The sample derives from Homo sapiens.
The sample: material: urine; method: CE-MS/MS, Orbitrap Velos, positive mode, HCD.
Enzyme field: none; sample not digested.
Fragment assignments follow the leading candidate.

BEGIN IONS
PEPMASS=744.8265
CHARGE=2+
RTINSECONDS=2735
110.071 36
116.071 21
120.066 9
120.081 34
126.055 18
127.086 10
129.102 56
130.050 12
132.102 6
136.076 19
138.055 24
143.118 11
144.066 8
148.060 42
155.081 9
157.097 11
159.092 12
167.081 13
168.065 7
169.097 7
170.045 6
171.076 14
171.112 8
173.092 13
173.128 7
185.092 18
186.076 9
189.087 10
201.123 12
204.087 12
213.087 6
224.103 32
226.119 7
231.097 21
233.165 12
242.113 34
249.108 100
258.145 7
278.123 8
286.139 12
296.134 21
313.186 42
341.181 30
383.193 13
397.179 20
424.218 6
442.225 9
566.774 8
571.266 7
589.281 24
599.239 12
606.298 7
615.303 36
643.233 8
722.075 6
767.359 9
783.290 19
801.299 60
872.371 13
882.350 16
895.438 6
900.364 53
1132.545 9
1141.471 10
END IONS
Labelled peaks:
  148.060 y1
  249.108 y2
  589.281 y6
  296.134 b3
  397.179 b4
  599.239 b6
  801.299 b8
  900.364 b9
  1141.471 b12
  130.050 y1-H2O
  231.097 y2-H2O
  571.266 y6-H2O
  278.123 b3-H2O
  783.290 b8-H2O
  882.350 b9-H2O
  872.371 a9
  224.103 internal PSG-H2O
  242.113 internal PSG
  258.145 internal GVT
  341.181 internal VPSG
  442.225 internal PSGVT
  110.071 H immonium
Call: ASHTSDSDVPSGVTE
How sure: confident, 99%
Modifications: none | Theoretical neutral mass: 1487.6376 Da | Matched intensity: 51% | Cleavages seen: 8 of 14 | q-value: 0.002 | Protein: Clusterin (CLU, P10909) | Position in protein: 390-404 | Species: Homo sapiens | Precursor neutral mass: 1487.638 Da | Order not fixed by the main ion series: A1-H3, S5-D6, S7-D8, P10-G12